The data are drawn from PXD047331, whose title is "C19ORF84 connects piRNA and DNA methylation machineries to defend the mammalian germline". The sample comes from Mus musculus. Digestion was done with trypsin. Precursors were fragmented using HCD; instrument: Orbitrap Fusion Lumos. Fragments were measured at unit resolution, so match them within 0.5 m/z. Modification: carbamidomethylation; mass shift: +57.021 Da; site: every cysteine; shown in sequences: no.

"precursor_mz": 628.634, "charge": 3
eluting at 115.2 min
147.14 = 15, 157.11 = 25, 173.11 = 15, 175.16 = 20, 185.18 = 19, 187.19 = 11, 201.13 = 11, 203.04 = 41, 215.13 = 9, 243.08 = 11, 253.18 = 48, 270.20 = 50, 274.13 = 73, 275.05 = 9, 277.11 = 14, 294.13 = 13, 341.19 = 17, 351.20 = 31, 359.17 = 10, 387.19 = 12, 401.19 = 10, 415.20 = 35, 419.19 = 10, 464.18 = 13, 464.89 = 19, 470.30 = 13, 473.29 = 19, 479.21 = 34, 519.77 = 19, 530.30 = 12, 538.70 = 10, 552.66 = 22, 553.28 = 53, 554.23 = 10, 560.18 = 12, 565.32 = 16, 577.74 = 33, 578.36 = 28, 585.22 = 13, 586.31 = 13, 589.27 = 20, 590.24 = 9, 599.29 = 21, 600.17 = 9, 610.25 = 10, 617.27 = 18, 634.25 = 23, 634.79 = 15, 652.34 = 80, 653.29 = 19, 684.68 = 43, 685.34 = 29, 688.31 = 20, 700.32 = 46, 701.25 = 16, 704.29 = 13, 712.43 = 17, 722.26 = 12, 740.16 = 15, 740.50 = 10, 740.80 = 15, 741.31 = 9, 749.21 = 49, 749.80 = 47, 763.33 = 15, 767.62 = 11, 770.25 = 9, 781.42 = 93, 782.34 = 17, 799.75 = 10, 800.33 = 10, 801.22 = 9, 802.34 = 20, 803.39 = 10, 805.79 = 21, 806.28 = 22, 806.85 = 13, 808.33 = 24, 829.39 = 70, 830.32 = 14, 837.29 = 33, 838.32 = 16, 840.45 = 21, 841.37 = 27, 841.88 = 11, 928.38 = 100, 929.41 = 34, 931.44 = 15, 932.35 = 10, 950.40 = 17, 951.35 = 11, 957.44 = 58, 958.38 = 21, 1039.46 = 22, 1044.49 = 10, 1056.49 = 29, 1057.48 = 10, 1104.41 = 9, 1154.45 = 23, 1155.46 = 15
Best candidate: SDALETLGFLN[Deamidated]HYQM[Oxidation]K
Estimated confidence: confident, 98%
Chemical formula: C83H126N20O28S; Calculated monoisotopic mass: 1882.8771 Da; From protein: Heterogeneous nuclear ribonucleoprotein L (Hnrnpl, Q8R081); Residues the ladder does not order: S1-D2, G8-F9, Y13-Q14
Assigned peaks:
  147.14 y(1)
  203.04 b(2)
  274.13 b(3)
  277.11 y(2)-NH3
  294.13 y(2)
  387.19 b(4)
  577.74 y(9)^2
  585.22 y(4)
  599.29 b(6)-H2O
  600.17 b(6)-H2O+i
  617.27 b(6)
  634.25 y(10)^2
  684.68 y(11)^2
  704.29 y(5)-H2O
  722.26 y(5)
  749.21 y(12)^2
  805.79 y(13)^2
  837.29 y(6)
  838.32 y(6)+i
  841.37 y(14)^2
  950.40 y(7)
  951.35 y(7)+i
  1154.45 y(9)
  1155.46 y(9)+i